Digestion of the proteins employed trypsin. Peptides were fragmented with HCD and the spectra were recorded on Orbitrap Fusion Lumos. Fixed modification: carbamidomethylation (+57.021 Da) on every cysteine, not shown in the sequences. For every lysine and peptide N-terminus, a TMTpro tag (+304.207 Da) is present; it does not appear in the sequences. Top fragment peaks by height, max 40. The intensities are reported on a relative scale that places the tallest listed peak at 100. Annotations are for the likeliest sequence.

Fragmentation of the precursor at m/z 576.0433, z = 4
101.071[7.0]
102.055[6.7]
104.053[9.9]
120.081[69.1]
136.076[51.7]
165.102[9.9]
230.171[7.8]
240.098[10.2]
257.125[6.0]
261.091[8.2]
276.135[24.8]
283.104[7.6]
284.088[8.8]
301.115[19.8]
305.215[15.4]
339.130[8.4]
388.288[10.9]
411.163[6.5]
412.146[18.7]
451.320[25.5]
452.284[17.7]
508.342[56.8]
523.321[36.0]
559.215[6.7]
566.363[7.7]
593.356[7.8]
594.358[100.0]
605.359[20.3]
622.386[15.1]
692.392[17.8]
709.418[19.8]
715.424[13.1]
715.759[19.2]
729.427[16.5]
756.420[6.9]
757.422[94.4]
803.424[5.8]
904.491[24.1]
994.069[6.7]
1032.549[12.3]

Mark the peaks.
451.320 y1+ +K | 508.342 y2+ +G | 622.386 y3+ +N | 709.418 y4+ +S | 452.284 b1+ +F | 523.321 b2+ +A | 594.358 b3+ +A | 757.422 b4+ +Y | 904.491 b5+ +F | 1032.549 b6+ +Q | 605.359 y3-NH3+ | 692.392 y4-NH3+ | 566.363 a3+ | 729.427 a4+ | 257.125 internal QQ | 261.091 internal ME | 276.135 internal FQ | 301.115 internal QGD | 101.071 Q immonium | 102.055 E immonium | 104.053 M immonium | 120.081 F immonium | 136.076 Y immonium | 305.215 cleaved tag

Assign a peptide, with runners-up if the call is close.
FAAYFQQGDMESNGK - 0.99

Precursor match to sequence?
The theoretical value, m/z 576.0421, yields a relative error of +2.1 ppm.

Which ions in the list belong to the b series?
b1, b2, b3, b4, b5 and b6.

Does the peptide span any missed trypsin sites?
The peptide contains none.